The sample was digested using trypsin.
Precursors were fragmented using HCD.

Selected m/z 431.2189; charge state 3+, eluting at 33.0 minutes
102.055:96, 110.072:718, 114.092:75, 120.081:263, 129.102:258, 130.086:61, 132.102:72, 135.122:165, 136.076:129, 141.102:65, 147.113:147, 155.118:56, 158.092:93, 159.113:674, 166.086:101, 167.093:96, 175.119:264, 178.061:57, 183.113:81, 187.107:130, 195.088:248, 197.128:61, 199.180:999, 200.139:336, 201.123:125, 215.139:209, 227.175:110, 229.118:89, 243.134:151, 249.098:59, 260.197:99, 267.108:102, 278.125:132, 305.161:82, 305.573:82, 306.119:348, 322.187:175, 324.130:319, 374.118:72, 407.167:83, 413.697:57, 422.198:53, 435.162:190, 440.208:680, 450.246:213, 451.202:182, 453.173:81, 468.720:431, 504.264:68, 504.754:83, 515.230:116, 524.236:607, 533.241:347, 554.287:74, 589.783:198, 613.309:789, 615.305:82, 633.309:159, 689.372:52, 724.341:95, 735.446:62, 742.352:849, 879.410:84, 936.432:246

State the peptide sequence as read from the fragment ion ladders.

The precursor at m/z 431.2189 with charge 3+ has a neutral mass of 1290.635 Da.

y series | from C-terminus | start H2O + H+ (19.018):
y1 175.119: +156.101 = R
y2 322.187: +147.068 = F
y3 450.246: +128.059 = Q
y4 613.309: +163.063 = Y
y5 742.352: +129.043 = E
y6 879.410: +137.058 = H
y7 936.432: +57.022 = G
Taking the last y ion from MH+ leaves 355.21 = a stretch that the mass alone does not identify

These singly charged ions give only part of the sequence: <gap 355.21>GHEYQFR.

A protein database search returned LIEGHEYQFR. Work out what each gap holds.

355.21 = LIE (calculated 355.211)
Total: 1290.636 Da calculated, 1290.635 Da from the precursor.

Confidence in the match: confident
Fragment assignments: 175.119 y(1), 322.187 y(2), 450.246 y(3), 613.309 y(4), 742.352 y(5), 879.410 y(6), 440.208 y(6) 2+, 936.432 y(7), 468.720 y(7) 2+, 533.241 y(8) 2+, 589.783 y(9) 2+, 227.175 b(2), 158.092 y(1)-NH3, 305.161 y(2)-NH3, 724.341 y(5)-H2O, 524.236 y(8)-H2O 2+, 199.180 a(2), 167.093 int. GH-CO, 195.088 int. GH, 215.139 int. IE-CO, 243.134 int. IE, 249.098 int. HE-H2O, 267.108 int. HE, 306.119 int. EGH-H2O, 324.130 int. EGH, 453.173 int. EGHE, 102.055 E immonium, 110.072 H immonium, 120.081 F immonium, 136.076 Y immonium